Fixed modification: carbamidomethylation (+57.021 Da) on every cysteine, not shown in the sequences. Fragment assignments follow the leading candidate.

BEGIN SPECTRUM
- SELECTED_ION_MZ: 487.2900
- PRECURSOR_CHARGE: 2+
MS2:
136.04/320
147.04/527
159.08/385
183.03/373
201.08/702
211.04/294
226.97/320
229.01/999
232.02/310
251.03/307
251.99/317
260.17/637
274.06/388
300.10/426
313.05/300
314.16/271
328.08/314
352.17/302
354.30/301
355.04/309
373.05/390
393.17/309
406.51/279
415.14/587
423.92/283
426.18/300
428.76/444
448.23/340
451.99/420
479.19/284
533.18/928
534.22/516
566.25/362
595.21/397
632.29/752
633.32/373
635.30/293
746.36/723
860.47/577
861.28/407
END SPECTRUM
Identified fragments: 147.04: y1; 260.17: y2; 533.18: y4; 632.29: y5; 860.47: y7; 229.01: b2; 211.04: b2-18; 201.08: a2; 479.19: precursor-17^2; 159.08: immonium W; 633.32: y5+i; 861.28: y7+i
Putative peptide: LDLVSWLK
P(correct): 0.99
Could also be: none
Mods: none | Theoretical neutral mass: 972.5644 Da | Bonds covered: 6 of 7 | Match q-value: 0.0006 | From protein: Glycosyl transferase, family 2 (Tery_4771, Q10VK0) | Location: 139-146 | Organism: Trichodesmium erythraeum | Precursor neutral mass: 972.565 Da | Residues the ladder does not order: S5-W6

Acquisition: Species of origin: Trichodesmium erythraeum IMS101. Recorded for this sample: strain: IMS101. Enzyme: trypsin. Measured on Orbitrap Fusion. Fragment tolerance: 0.5 m/z.